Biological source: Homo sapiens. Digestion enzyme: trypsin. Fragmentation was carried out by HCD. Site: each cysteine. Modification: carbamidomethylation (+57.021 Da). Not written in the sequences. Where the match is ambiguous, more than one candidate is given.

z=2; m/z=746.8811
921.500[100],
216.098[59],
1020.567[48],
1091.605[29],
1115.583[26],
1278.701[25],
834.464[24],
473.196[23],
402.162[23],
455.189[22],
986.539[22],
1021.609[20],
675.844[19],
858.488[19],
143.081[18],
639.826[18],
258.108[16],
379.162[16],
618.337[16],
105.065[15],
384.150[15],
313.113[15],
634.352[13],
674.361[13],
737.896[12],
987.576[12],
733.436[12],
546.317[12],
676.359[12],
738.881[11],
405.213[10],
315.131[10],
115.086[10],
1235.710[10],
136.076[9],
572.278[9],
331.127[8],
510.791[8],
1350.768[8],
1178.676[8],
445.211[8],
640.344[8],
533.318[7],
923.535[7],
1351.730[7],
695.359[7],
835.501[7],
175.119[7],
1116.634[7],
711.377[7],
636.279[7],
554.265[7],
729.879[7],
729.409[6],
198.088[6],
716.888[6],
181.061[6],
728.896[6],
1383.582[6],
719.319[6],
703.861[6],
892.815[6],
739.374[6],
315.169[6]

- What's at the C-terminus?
  Residue: arginine (R).

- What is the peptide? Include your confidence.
  AADGSAVSTVTKTER
Probability: 0.99

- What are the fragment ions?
  y(1) 175.119, y(3) 405.213, y(5) 634.352, y(7) 834.464, y(8) 921.500, y(9) 1020.567, y(9) 2+ 510.791, y(10) 1091.605, y(10) 2+ 546.317, y(12) 2+ 618.337, y(13) 2+ 675.844, y(14) 2+ 711.377, b(2) 143.081, b(3) 258.108, b(4) 315.131, b(5) 402.162, b(6) 473.196, b(7) 572.278, b(5)-H2O 384.150, b(6)-H2O 455.189, b(7)-H2O 554.265, a(2) 115.086, internal-GSA-H2O 198.088, internal-GSA 216.098, internal-GSAV 315.169, internal-ADGS 331.127

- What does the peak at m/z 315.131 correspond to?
  Assignment for m/z 315.131: b(4), i.e. the first 4 residues (AADG), charge 1+.

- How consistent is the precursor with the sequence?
  Calculated m/z: 746.8837; error: -3.5 ppm.

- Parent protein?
  Smoothelin (SMTN, P53814), residues 657 to 671.

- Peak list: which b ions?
  b2, b3, b4, b5, b6 and b7.